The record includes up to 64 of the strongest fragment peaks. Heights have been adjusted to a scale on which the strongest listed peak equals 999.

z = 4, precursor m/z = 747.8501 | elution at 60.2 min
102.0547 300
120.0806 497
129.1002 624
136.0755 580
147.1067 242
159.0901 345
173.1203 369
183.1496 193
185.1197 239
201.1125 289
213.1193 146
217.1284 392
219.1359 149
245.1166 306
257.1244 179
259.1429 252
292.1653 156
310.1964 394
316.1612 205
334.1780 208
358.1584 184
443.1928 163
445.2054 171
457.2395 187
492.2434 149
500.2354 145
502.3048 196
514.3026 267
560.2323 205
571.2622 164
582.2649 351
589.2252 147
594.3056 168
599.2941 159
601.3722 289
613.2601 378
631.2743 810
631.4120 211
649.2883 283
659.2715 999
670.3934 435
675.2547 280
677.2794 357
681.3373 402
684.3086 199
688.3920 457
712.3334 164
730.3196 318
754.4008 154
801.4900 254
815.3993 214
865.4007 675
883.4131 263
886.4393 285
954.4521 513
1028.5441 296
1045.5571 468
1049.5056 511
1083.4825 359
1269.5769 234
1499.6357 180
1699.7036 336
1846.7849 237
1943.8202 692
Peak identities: 102.0547: imm(E) | 120.0806: imm(F) | 136.0755: imm(Y) | 159.0901: imm(W) | 292.1653: b2 | 457.2395: y3 | 502.3048: b4 | 560.2323: PFAED internal | 594.3056: y4 | 601.3722: b5 | 670.3934: b6-H2O | 681.3373: y5 | 688.3920: b6 | 801.4900: b7 | 865.4007: y6-H2O | 883.4131: y6 | 954.4521: y7 | 1028.5441: b9-NH3 | 1045.5571: b9 | 1083.4825: y8 | 1269.5769: y9 | 1499.6357: y11 | 1699.7036: y13 | 1846.7849: y14 | 1943.8202: y15
Candidates, best first:
  KYPIVSIEDPFAEDDWEAW[Oxidation]SHFYK (high)
Modified residues: oxidation on W19; Monoisotopic mass: 2987.3654 Da; Error: +2.0 ppm; Bonds covered: 16 of 23; Neutral mass: 2987.371 Da

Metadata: The digesting enzyme was trypsin.